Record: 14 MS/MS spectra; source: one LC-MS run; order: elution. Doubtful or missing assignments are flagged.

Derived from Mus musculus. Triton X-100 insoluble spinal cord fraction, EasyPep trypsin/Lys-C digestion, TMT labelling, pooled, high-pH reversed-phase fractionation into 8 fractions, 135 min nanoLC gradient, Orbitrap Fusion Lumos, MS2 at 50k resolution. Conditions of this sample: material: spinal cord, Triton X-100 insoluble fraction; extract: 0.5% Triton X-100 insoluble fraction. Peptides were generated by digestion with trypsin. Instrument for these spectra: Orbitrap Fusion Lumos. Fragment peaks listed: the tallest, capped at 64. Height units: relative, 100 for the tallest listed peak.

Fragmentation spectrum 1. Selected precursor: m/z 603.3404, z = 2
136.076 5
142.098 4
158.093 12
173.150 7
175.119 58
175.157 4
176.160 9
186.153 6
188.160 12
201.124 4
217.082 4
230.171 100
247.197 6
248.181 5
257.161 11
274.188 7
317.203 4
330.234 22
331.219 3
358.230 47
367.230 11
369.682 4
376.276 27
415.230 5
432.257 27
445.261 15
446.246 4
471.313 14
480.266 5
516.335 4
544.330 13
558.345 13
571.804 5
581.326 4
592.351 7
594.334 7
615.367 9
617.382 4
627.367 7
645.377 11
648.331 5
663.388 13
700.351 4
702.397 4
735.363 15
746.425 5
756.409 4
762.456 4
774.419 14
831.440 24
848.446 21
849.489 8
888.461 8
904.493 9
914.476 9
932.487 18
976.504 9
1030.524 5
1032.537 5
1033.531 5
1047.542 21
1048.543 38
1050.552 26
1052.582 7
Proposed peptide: [+229.1629]-QLSSEGTVR
Certainty: high, 99%
Mass error: +4.0 ppm | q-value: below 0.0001 | Species: Mus musculus | Neutral mass: 1204.666 Da
What each peak is: 158.09 (y1-NH3), 175.12 (y1), 201.12 (int LS), 217.08 (int SE), 230.17 (whole tag), 257.16 (y2-NH3), 274.19 (y2), 330.23 (a1), 358.23 (b1), 415.23 (y4-NH3), 432.26 (y4), 471.31 (b2), 558.35 (b3), 594.33 (precursor-H2O++), 617.38 (a4), 627.37 (b4-H2O), 645.38 (b4), 648.33 (y6), 735.36 (y7), 746.43 (a5), 756.41 (b5-H2O), 774.42 (b5), 831.44 (b6), 848.45 (y8), 904.49 (a7), 914.48 (b7-H2O), 932.49 (b7)

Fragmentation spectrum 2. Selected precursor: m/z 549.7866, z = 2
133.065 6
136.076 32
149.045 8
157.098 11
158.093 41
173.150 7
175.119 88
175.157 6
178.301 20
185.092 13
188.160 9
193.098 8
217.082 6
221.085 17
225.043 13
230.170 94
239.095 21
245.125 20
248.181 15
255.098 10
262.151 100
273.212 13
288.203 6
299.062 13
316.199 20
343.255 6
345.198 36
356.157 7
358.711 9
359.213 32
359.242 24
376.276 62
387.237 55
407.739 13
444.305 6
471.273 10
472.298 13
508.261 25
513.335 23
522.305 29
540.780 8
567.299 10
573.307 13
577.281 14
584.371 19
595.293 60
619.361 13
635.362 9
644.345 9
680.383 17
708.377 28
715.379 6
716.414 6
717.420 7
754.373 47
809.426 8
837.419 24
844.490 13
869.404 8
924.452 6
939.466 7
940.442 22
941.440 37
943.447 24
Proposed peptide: [+229.1629]-DYSLESR
Certainty: high, 99%
Mass error: +2.8 ppm | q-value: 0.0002 | Species: Mus musculus | Neutral mass: 1097.559 Da
What each peak is: 136.08 (immonium Y), 158.09 (y1-NH3), 175.12 (y1), 217.08 (int ES), 230.17 (whole tag), 245.13 (y2-NH3), 262.15 (y2), 345.20 (b1), 508.26 (b2), 540.78 (precursor-H2O++), 567.30 (a3), 577.28 (b3-H2O), 595.29 (b3), 680.38 (a4), 708.38 (b4), 754.37 (y6), 809.43 (a5), 837.42 (b5), 924.45 (b6)

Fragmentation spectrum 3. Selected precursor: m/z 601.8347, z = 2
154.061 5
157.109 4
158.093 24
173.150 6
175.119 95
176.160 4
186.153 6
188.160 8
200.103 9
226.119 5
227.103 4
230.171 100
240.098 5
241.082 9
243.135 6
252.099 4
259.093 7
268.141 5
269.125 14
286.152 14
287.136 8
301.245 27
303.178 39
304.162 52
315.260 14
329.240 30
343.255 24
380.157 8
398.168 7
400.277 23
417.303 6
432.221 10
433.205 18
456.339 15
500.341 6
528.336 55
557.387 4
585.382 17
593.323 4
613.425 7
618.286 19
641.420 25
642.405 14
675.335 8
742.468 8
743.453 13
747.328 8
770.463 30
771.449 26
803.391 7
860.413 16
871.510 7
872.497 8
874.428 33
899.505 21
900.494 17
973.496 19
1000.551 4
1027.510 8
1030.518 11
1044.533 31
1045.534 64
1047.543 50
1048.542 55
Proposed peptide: [+229.1629]-VAQLEEER
Certainty: high, 99%
Mass error: +3.6 ppm | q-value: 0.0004 | Species: Mus musculus | Neutral mass: 1201.655 Da
What each peak is: 157.11 (y1-H2O), 158.09 (y1-NH3), 175.12 (y1), 230.17 (whole tag), 286.15 (y2-H2O), 287.14 (y2-NH3), 301.25 (a1), 304.16 (y2), 329.24 (b1), 400.28 (b2), 433.21 (y3), 500.34 (a3), 528.34 (b3), 593.32 (precursor-NH3++), 613.43 (a4), 641.42 (b4), 675.34 (y5), 742.47 (a5), 770.46 (b5), 803.39 (y6), 871.51 (a6), 874.43 (y7), 899.51 (b6)
Apparently also in the isolation window: [+229.1629]-LLEGEEQR (2+), giving 303.18 (y2), 432.22 (y3), 456.34 (b2), 585.38 (b3), 618.29 (y5), 642.41 (b4), 747.33 (y6), 771.45 (b5), 860.41 (y7), 900.49 (b6)

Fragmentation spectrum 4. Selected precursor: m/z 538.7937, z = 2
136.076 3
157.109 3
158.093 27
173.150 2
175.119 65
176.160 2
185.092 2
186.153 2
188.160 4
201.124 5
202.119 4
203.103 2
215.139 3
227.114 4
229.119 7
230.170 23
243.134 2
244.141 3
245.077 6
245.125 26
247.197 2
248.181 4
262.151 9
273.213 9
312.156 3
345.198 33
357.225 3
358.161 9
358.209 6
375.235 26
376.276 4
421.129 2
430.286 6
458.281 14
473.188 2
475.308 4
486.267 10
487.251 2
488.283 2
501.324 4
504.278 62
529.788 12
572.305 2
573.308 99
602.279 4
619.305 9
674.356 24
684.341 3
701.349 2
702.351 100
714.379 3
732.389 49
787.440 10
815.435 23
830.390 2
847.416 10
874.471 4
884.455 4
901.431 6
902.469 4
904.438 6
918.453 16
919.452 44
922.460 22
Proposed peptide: [+229.1629]-DLDELSR
Certainty: high, 99%
Mass error: +1.5 ppm | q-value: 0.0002 | Neutral mass: 1075.573 Da
What each peak is: 157.11 (y1-H2O), 158.09 (y1-NH3), 175.12 (y1), 201.12 (int LS), 215.14 (int EL-CO), 229.12 (int LD), 230.17 (whole tag), 243.13 (int EL), 244.14 (y2-H2O), 245.08 (int DE), 245.13 (y2-NH3), 262.15 (y2), 345.20 (b1), 357.23 (y3-H2O), 358.16 (int LDE), 358.21 (y3-NH3), 375.24 (y3), 430.29 (a2), 458.28 (b2), 486.27 (y4-H2O), 487.25 (y4-NH3), 504.28 (y4), 529.79 (precursor-H2O++), 573.31 (b3), 602.28 (y5-NH3), 619.31 (y5), 674.36 (a4), 684.34 (b4-H2O), 702.35 (b4), 714.38 (y6-H2O), 732.39 (y6), 787.44 (a5), 815.44 (b5), 874.47 (a6), 884.46 (b6-H2O), 902.47 (b6)

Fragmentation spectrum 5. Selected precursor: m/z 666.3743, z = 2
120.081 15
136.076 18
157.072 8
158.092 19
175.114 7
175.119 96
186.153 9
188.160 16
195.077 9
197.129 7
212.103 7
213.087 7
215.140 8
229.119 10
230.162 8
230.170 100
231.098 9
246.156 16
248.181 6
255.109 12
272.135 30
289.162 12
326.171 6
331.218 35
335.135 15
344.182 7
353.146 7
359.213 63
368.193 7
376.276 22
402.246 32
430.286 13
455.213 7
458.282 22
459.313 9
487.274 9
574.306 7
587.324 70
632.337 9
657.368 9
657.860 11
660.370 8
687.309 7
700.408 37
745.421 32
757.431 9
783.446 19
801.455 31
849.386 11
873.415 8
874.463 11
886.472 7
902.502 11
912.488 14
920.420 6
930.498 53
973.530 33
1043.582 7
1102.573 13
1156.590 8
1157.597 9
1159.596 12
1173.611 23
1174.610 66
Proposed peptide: [+229.1629]-EVELTEINR
Certainty: high, 99%
Mass error: +3.4 ppm | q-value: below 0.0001 | Species: Mus musculus | Neutral mass: 1330.734 Da
What each peak is: 158.09 (y1-NH3), 175.12 (y1), 197.13 (int LT-H2O), 213.09 (int TE-H2O), 215.14 (int LT), 229.12 (int VE), 230.17 (whole tag), 231.10 (int TE), 272.14 (y2-NH3), 289.16 (y2), 326.17 (int ELT-H2O), 331.22 (a1), 344.18 (int ELT), 359.21 (b1), 402.25 (y3), 430.29 (a2), 458.28 (b2), 487.27 (y8++), 587.32 (b3), 632.34 (y5), 657.37 (precursor-H2O++), 657.86 (precursor-NH3++), 700.41 (b4), 745.42 (y6), 783.45 (b5-H2O), 801.46 (b5), 874.46 (y7), 902.50 (a6), 912.49 (b6-H2O), 930.50 (b6), 973.53 (y8), 1043.58 (b7)

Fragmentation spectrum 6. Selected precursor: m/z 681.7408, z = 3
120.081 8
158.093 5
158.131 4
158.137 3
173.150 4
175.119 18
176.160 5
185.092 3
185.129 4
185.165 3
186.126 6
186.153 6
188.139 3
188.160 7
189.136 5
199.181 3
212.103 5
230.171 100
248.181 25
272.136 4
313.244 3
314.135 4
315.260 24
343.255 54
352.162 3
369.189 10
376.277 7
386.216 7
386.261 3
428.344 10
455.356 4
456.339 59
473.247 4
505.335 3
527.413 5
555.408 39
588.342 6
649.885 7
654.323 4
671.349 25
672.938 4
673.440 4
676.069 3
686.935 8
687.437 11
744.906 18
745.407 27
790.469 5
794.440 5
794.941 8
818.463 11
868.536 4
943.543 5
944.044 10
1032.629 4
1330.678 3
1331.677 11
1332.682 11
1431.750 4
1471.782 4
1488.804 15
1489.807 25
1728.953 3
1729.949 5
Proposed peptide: [+229.1629]-LIVPSEFK[+229.1629]PTSPNR
Certainty: high, 99%
Mass error: +3.7 ppm | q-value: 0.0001 | Species: Mus musculus | Neutral mass: 2042.201 Da
What each peak is: 120.08 (immonium F), 158.09 (y1-NH3), 175.12 (y1), 185.09 (int PS), 212.10 (int PN), 230.17 (whole tag), 272.14 (y2-NH3), 314.14 (int PSE), 315.26 (a1), 343.26 (b1), 369.19 (y3-NH3), 386.22 (y3), 428.34 (a2), 456.34 (b2), 473.25 (y4), 505.34 (int FK[+229.1629]), 527.41 (a3), 555.41 (b3), 588.34 (y8++), 654.32 (y6-NH3), 671.35 (y6), 676.07 (precursor-NH3+++), 686.94 (b8++), 687.44 (b8++ M+1), 744.91 (y11++), 745.41 (y11++ M+1), 794.44 (y12++), 794.94 (y12++ M+1), 818.46 (int PSEFK[+229.1629]), 868.54 (b6), 1471.78 (y11-NH3), 1488.80 (y11), 1489.81 (y11 M+1)

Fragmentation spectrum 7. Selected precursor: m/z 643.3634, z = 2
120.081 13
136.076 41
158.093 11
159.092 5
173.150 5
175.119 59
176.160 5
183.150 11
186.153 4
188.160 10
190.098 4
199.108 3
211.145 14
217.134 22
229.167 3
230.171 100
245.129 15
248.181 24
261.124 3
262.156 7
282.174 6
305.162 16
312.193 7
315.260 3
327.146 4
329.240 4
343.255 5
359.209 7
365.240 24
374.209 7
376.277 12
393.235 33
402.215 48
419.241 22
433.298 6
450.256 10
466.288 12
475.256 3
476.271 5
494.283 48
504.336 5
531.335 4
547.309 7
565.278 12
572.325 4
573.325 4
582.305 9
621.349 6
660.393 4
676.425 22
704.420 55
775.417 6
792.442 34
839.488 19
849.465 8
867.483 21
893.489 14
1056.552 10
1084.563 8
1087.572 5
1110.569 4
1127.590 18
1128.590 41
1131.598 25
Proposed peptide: [+229.1629]-YTPLYPFR
Certainty: high, 99%
Mass error: +4.1 ppm | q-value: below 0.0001 | Species: Mus musculus | Neutral mass: 1284.712 Da
What each peak is: 120.08 (immonium F), 136.08 (immonium Y), 158.09 (y1-NH3), 175.12 (y1), 183.15 (int PL-CO), 199.11 (int TP), 211.15 (int PL), 217.13 (int PF-CO), 230.17 (whole tag), 245.13 (int PF), 261.12 (int YP), 305.16 (y2-NH3), 312.19 (int TPL), 365.24 (a1), 374.21 (int PLY), 393.24 (b1), 402.22 (y3-NH3), 419.24 (y3), 466.29 (a2), 475.26 (int TPLY), 476.27 (b2-H2O), 494.28 (b2), 565.28 (y4-NH3), 573.33 (b3-H2O), 582.31 (y4), 676.43 (a4), 704.42 (b4), 775.42 (y6-NH3), 792.44 (y6), 839.49 (a5), 849.47 (b5-H2O), 867.48 (b5), 893.49 (y7)

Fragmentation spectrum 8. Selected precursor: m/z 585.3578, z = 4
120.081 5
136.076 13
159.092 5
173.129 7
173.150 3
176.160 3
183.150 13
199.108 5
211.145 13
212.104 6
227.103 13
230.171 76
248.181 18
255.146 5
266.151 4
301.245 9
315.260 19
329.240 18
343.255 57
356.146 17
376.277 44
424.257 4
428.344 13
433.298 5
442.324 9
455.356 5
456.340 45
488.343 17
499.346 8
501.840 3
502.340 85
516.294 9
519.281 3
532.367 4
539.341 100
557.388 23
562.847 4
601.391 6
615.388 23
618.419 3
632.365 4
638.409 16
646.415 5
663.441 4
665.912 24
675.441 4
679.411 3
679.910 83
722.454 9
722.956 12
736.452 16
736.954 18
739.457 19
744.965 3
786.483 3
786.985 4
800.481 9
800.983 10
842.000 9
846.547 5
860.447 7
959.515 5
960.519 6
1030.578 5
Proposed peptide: [+229.1629]-VIGFK[+229.1629]PEEIQTVYK[+229.1629]
Certainty: high, 99%
Mass error: +4.5 ppm | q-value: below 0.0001 | Species: Mus musculus | Neutral mass: 2337.402 Da
What each peak is: 120.08 (immonium F), 136.08 (immonium Y), 199.11 (int PE-CO), 227.10 (int PE), 230.17 (whole tag), 301.25 (a1), 329.24 (b1), 356.15 (int PEE), 376.28 (y1), 442.32 (b2), 499.35 (b3), 502.34 (b5++), 539.34 (y2), 615.39 (b7++), 618.42 (a4), 638.41 (y3), 646.42 (b4), 675.44 (int IGFK[+229.1629]), 679.91 (b8++), 736.45 (b9++), 736.95 (b9++ M+1), 739.46 (y4), 800.48 (b10++), 800.98 (b10++ M+1), 842.00 (b11-H2O++)

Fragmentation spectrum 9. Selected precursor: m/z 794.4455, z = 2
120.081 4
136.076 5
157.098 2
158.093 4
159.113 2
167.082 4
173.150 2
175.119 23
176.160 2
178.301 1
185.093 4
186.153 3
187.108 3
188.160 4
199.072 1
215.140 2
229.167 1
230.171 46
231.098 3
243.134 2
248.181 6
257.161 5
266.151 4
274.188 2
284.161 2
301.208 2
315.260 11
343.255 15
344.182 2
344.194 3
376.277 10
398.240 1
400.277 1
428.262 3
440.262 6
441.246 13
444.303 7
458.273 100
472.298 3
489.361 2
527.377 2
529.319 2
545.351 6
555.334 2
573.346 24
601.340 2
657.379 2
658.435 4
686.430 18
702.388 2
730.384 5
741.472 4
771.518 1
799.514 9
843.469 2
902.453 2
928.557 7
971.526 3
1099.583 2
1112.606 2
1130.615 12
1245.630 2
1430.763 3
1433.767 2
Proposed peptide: [+229.1629]-LTELLESDPSVR
Certainty: high, 99%
Mass error: +2.9 ppm | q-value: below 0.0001 | Species: Mus musculus | Neutral mass: 1586.876 Da
What each peak is: 157.10 (int PS-CO), 158.09 (y1-NH3), 159.11 (int SV-CO), 167.08 (int PS-H2O), 175.12 (y1), 185.09 (int PS), 187.11 (int SV), 215.14 (int EL-CO), 230.17 (whole tag), 231.10 (int TE), 243.13 (int EL), 257.16 (y2-NH3), 266.15 (int PSV-H2O), 274.19 (y2), 284.16 (int PSV), 315.26 (a1), 343.26 (b1), 344.18 (int TEL), 344.19 (y3-NH3), 440.26 (y4-H2O), 441.25 (y4-NH3), 444.30 (b2), 458.27 (y4), 545.35 (a3), 555.33 (b3-H2O), 573.35 (b3), 658.44 (a4), 686.43 (b4), 771.52 (a5), 799.51 (b5), 902.45 (y8), 928.56 (b6), 1112.61 (b8-H2O), 1130.62 (b8), 1245.63 (y11)
Apparently also in the isolation window: [+229.1629]-LEEELQQLK[+229.1629] (2+), giving 376.28 (y1), 472.30 (b2), 489.36 (y2), 601.34 (b3), 730.38 (b4), 843.47 (b5), 971.53 (b6), 1099.58 (b7)

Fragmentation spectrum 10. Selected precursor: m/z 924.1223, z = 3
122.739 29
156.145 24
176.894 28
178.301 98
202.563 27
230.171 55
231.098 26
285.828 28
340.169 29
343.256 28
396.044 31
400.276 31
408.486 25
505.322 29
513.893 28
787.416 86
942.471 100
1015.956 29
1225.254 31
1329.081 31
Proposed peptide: [+229.1629]-LGPQDSDPTEANLESAEPELC[+57.0215]IR
Certainty: low, 60%
Neutral mass: 2769.345 Da
What each peak is: 230.17 (whole tag), 343.26 (b1), 400.28 (b2), 787.42 (y6), 942.47 (b7), 1015.96 (y18++)

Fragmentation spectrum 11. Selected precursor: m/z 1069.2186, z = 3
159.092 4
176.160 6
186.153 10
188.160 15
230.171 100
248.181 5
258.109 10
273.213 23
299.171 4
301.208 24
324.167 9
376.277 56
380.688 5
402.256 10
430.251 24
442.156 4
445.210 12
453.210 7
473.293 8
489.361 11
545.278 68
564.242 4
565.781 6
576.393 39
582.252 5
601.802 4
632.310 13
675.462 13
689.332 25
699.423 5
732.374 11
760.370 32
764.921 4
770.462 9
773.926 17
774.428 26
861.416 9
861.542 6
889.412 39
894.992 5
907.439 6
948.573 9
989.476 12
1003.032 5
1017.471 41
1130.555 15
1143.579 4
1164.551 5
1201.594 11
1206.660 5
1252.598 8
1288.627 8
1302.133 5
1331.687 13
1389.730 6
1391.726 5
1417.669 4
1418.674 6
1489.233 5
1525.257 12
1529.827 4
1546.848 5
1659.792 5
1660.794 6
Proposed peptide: [+229.1629]-AEDSGAEQLASEIEPSREESWVSIK[+229.1629]
Certainty: high, 99%
Mass error: +4.6 ppm | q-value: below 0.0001 | Species: Mus musculus | Neutral mass: 3204.634 Da
What each peak is: 159.09 (immonium W), 230.17 (whole tag), 258.11 (int EQ), 273.21 (a1), 301.21 (b1), 376.28 (y1), 402.26 (a2), 430.25 (b2), 489.36 (y2), 545.28 (b3), 576.39 (y3), 632.31 (b4), 675.46 (y4), 689.33 (b5), 732.37 (a6), 760.37 (b6), 764.92 (y11-H2O++), 773.93 (y11++), 774.43 (y11++ M+1), 861.42 (a7), 861.54 (y5), 889.41 (b7), 894.99 (y13++), 948.57 (y6), 989.48 (a8), 1003.03 (y15++), 1017.47 (b8), 1130.56 (b9), 1164.55 (b20-NH3++), 1201.59 (b10), 1206.66 (y8), 1288.63 (b11), 1417.67 (b12), 1418.67 (b12 M+1), 1529.83 (y11-NH3), 1546.85 (y11), 1659.79 (b14), 1660.79 (b14 M+1)

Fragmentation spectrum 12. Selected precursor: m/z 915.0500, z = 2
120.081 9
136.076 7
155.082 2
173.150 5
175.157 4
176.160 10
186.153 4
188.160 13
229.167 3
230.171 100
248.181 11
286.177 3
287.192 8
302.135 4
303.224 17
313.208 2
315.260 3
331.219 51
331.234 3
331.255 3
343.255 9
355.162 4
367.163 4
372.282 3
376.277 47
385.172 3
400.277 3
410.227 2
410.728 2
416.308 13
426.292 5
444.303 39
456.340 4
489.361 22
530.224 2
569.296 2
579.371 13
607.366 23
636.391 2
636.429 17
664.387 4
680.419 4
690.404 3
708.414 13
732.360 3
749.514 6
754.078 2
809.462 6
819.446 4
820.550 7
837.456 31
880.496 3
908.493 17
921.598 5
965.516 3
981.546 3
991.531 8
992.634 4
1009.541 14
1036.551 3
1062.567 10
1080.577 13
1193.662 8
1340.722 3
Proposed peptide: [+229.1629]-TLYTEATALFIK[+229.1629]
Certainty: high, 99%
Mass error: +5.6 ppm | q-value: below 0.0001 | Species: Mus musculus | Neutral mass: 1828.085 Da
What each peak is: 120.08 (immonium F), 136.08 (immonium Y), 230.17 (whole tag), 286.18 (int TAL), 302.14 (int TEA), 303.22 (a1), 331.22 (b1), 376.28 (y1), 416.31 (a2), 426.29 (b2-H2O), 444.30 (b2), 489.36 (y2), 579.37 (a3), 607.37 (b3), 636.43 (y3), 680.42 (a4), 690.40 (b4-H2O), 708.41 (b4), 749.51 (y4), 809.46 (a5), 819.45 (b5-H2O), 820.55 (y5), 837.46 (b5), 880.50 (a6), 908.49 (b6), 921.60 (y6), 981.55 (a7), 991.53 (b7-H2O), 992.63 (y7), 1009.54 (b7), 1062.57 (b8-H2O), 1080.58 (b8), 1193.66 (b9), 1340.72 (b10)

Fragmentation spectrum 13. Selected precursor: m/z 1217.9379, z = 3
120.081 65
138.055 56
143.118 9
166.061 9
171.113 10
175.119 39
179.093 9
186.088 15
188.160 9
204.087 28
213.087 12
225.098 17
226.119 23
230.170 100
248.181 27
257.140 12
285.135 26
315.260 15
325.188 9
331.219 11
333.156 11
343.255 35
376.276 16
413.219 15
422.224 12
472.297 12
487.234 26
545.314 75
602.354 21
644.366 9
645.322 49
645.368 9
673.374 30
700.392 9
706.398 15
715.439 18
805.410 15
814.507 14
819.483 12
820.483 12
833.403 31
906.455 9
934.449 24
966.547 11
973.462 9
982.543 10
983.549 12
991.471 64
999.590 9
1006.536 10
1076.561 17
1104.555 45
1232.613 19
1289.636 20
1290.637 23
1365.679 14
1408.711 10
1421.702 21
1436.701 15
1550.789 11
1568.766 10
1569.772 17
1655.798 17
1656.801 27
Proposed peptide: [+229.1629]-LSDQC[+57.0215]TGLQGFLVFHSFGGGTGSGFTSLLM[+15.9949]ER
Certainty: fairly high, 90%
Mass error: +6.0 ppm | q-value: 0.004 | Species: Mus musculus | Neutral mass: 3650.792 Da
What each peak is: 120.08 (immonium F), 175.12 (y1), 230.17 (whole tag), 315.26 (a1), 333.16 (int QGF), 343.26 (b1), 545.31 (b3), 673.37 (b4), 805.41 (a5), 833.40 (b5), 906.46 (a6), 934.45 (b6), 973.46 (b7-H2O), 991.47 (b7), 1076.56 (a8), 1104.56 (b8), 1232.61 (b9), 1289.64 (b10), 1290.64 (b10 M+1), 1408.71 (a11), 1421.70 (y15-CH4SO), 1436.70 (b11), 1568.77 (y16-CH4SO), 1569.77 (y16-CH4SO M+1), 1655.80 (y17-CH4SO), 1656.80 (y17-CH4SO M+1)

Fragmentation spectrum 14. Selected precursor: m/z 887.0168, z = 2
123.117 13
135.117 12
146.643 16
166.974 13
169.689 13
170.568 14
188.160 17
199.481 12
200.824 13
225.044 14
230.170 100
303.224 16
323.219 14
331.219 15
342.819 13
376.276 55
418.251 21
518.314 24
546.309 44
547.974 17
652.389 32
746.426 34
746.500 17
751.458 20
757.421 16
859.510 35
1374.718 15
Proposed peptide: [+229.1629]-TSQVTLYVFEK[+229.1629]
Certainty: high, 99%
Mass error: +3.6 ppm | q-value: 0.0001 | Species: Mus musculus | Neutral mass: 1772.019 Da
What each peak is: 230.17 (whole tag), 303.22 (a1), 331.22 (b1), 376.28 (y1), 418.25 (b2), 518.31 (a3), 546.31 (b3), 652.39 (y3), 746.43 (b5), 751.46 (y4), 859.51 (b6)